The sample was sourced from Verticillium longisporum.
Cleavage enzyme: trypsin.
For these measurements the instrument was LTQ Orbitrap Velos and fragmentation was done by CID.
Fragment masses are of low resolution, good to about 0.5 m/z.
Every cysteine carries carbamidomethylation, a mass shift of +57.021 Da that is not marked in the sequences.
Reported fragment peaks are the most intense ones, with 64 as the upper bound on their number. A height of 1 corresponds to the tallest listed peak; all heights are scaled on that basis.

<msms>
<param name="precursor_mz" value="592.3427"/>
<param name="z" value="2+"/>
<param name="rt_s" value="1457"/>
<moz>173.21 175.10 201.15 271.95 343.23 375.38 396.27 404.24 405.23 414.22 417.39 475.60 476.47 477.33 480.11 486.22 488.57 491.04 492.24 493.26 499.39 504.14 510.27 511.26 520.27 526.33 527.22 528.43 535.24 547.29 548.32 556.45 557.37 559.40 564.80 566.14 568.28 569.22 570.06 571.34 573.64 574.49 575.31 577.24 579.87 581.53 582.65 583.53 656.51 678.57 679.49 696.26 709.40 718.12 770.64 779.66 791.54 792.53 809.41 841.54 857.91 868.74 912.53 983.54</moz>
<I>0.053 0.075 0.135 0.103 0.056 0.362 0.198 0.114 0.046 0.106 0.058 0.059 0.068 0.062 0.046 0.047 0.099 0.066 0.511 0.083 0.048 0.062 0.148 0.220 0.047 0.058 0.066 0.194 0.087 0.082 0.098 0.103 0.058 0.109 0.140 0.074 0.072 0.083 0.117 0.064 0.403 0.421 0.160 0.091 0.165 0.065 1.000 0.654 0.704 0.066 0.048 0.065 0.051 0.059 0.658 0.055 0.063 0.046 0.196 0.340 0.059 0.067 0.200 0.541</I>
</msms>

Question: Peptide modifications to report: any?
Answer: Negative.

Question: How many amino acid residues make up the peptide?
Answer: It has 12 residues.

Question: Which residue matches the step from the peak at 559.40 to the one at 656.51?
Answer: Spacing 97.11 -> proline (P), residue mass 97.05.

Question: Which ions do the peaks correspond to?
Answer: 173.21: a_2+, 175.10: y_1+, 201.15: b_2+, 271.95: b_3+, 343.23: b_4+, 375.38: y_3+, 396.27: b_5-H2O+, 414.22: b_5+, 488.57: y_4+, 492.24: y_10++, 510.27: b_6-H2O+, 511.26: b_6-NH3+, 528.43: b_6+, 559.40: y_5+, 656.51: y_6+, 696.26: b_8+, 770.64: y_7+, 791.54: b_9-H2O+, 809.41: b_9+, 841.54: y_8+, 912.53: y_9+, 983.54: y_10+

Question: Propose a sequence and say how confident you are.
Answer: TVAAANPAITVR
P(correct): 0.99

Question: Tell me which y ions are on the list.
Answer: y1, y3, y4, y5, y6, y7, y8, y9 and y10.